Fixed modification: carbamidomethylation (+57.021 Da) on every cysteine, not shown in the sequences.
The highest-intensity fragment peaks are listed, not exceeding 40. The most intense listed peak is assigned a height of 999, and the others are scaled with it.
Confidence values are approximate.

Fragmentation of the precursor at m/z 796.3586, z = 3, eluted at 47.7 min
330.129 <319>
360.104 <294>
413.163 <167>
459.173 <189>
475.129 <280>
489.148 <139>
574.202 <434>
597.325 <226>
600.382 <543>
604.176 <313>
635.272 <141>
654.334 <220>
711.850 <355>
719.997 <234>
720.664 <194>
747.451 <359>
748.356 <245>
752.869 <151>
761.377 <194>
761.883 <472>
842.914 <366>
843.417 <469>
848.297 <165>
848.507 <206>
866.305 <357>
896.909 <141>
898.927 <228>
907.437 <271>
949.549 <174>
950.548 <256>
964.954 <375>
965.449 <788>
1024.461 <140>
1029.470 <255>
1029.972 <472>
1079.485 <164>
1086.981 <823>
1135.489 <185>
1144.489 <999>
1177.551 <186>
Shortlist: no peptide assigned
Measured neutral mass: 2386.054 Da

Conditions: The origin of the sample is Adineta vaga. Experimental condition: material: whole animal soluble protein extract. Digestion protease: trypsin. MS instrument: timsTOF Pro.